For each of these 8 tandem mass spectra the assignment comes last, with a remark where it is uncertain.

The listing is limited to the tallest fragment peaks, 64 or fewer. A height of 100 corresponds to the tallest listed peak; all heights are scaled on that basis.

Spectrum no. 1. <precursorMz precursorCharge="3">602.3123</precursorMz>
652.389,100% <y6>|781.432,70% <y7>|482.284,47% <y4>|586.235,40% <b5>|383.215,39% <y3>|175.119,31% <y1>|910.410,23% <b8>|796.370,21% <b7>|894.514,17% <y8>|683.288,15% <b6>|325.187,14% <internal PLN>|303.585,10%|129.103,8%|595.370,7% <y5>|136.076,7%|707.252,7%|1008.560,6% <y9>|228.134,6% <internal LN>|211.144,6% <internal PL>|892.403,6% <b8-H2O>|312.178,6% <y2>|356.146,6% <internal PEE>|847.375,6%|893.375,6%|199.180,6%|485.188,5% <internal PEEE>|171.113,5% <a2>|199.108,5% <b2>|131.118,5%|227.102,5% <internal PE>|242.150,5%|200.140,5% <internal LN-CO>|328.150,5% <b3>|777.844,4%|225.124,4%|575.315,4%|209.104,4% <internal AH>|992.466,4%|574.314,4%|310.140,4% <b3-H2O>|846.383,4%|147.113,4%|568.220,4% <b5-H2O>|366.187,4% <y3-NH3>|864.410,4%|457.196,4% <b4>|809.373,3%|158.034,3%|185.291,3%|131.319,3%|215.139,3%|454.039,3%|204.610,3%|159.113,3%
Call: TPEEEPLNLEGLVAHR picked at isotope +1
Certainty: 90%
Other contenders: n/a
Elemental formula: C78H126N22O27; Organism: Homo sapiens; Order taken from the database: T1-P2

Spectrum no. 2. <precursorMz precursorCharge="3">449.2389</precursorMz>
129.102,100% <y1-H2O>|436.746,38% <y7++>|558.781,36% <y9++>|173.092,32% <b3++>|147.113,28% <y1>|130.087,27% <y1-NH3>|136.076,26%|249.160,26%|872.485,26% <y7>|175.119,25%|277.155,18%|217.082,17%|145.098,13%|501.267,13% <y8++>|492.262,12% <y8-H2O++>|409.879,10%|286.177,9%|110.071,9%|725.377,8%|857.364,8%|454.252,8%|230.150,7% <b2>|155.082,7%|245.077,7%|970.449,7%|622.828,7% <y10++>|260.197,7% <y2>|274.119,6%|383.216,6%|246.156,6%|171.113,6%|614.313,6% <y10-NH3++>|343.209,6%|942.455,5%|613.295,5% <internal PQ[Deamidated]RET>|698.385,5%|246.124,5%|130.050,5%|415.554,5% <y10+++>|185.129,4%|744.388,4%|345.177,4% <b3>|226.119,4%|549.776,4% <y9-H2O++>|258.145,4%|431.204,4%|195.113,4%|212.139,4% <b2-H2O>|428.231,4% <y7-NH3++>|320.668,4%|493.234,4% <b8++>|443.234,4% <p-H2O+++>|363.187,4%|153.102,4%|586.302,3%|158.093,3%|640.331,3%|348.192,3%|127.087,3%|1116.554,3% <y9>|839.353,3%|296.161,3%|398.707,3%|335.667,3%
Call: TKDEPQ[Deamidated]RETLK
Certainty: 99%
Other contenders: n/a
Elemental formula: C56H96N16O22; Precursor error: +4.7 ppm; Organism: Homo sapiens; Order taken from the database: P5-E8

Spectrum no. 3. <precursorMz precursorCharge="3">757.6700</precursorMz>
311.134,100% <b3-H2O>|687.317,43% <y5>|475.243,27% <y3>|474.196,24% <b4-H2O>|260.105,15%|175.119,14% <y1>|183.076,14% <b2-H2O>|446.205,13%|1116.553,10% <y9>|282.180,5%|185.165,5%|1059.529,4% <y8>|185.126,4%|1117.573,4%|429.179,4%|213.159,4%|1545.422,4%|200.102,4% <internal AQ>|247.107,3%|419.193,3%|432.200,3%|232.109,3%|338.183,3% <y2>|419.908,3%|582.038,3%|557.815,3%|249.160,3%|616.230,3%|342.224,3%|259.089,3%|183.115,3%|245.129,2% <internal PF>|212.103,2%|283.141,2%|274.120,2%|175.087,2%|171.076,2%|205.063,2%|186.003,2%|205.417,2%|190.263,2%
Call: Q[Deamidated]AQYLGMSC[Carbamidomethyl]DGPFKPDHYR
Certainty: 55%
Other contenders: QAQ[Deamidated]YLGMSC[Carbamidomethyl]DGPFKPDHYR (confidence 25%); QAQYLGMSC[Carbamidomethyl]DGPFKPDHYR picked at isotope +1 (confidence 5%)
Organism: Homo sapiens

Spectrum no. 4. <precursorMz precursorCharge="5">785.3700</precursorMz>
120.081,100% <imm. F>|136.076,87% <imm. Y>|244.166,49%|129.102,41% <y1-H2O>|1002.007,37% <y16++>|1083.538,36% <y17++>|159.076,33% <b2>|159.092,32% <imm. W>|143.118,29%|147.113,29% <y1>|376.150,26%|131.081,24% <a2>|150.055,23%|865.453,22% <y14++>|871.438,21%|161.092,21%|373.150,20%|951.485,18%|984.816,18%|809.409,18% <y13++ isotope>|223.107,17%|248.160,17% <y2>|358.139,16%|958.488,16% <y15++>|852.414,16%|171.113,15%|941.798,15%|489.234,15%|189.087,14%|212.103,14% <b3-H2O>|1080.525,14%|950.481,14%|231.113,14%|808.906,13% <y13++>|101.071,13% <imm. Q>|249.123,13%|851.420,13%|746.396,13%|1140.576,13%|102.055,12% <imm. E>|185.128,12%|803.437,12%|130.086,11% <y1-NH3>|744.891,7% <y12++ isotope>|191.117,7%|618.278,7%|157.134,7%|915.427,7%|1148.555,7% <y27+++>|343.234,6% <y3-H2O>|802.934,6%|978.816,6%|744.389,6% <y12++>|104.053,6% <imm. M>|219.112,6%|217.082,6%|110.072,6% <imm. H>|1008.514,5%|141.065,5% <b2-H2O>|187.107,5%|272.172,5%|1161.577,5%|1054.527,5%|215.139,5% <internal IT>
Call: ASASYYEQYHSLN[Deamidated]EIYSWIEFITERHPDMLTK
Certainty: 45%
Other contenders: ASASYYEQ[Deamidated]YHSLNEIYSWIEFITERHPDMLTK (confidence 30%); ASASYYEQYHSLNEIYSWIEFITERHPDMLTK picked at isotope +1 (confidence 15%)
Organism: Homo sapiens

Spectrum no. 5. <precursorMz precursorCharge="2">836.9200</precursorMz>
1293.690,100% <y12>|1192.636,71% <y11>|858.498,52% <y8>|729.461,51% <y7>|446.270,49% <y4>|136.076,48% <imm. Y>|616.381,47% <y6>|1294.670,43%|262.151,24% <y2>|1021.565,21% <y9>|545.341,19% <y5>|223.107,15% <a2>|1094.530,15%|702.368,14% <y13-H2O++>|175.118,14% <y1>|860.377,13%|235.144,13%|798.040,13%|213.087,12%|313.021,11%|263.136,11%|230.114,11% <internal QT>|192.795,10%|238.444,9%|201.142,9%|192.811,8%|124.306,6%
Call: YSQTGNYELAVALSR picked at isotope +1
Certainty: 90%
Other contenders: n/a
Elemental formula: C73H114N20O25; Organism: Homo sapiens; Order taken from the database: Y1-Q3, G5-N6, A12-L13

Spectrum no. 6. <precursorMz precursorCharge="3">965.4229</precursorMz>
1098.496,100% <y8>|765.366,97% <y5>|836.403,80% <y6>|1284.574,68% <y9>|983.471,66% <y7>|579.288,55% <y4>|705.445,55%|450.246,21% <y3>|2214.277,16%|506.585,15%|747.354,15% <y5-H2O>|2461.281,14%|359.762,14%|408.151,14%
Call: STVYC[Carbamidomethyl]NAIAQGGEEEWDFAWEQFR picked at isotope +1
Certainty: 90%
Other contenders: n/a
Elemental formula: C129H177N33O42S; Organism: Homo sapiens; Order taken from the database: S1-E15, Q22-R24

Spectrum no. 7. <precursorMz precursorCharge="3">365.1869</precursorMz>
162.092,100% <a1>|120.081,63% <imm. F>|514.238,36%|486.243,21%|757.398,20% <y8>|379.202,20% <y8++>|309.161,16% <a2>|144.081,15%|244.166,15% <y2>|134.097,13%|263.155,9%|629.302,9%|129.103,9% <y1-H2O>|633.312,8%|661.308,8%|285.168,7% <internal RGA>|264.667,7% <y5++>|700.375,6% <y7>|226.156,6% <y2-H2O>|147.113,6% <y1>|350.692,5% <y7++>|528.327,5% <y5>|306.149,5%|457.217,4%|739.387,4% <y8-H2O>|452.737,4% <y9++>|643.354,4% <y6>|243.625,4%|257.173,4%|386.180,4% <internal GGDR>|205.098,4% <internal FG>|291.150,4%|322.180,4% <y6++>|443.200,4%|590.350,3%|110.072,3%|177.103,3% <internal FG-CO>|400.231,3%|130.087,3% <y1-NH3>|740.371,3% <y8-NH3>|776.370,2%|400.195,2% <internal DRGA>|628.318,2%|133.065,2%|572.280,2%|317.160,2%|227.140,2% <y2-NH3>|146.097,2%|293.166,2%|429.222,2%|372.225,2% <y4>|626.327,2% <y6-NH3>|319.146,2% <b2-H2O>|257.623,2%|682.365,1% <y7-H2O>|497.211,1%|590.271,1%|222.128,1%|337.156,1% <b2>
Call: [Acetyl]-FFGGDRGAPK
Certainty: 99%
Other contenders: n/a
Elemental formula: C50H72N14O14; Precursor error: +3.3 ppm; Organism: Homo sapiens; Order taken from the database: G7-A8

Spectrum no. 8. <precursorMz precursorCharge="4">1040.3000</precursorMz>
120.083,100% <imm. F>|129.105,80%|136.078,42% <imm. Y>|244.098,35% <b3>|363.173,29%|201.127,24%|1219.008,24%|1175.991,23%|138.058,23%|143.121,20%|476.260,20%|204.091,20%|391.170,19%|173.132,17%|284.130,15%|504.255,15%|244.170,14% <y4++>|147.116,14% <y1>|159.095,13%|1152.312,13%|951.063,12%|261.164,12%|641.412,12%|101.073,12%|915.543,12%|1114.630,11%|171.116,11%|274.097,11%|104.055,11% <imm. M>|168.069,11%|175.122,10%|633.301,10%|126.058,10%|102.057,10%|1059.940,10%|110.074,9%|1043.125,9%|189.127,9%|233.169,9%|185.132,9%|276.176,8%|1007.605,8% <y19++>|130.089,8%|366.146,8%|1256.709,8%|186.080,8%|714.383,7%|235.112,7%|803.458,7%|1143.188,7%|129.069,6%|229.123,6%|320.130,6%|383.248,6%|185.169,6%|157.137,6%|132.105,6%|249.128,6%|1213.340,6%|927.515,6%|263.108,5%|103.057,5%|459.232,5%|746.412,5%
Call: AGDFLEANYMNLQRSYTVAIAGYALAQMGRLKGPLLNK
Certainty: 60%
Other contenders: n/a

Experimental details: Sample from Homo sapiens. The proteins were cleaved with trypsin. Fragmentation = HCD.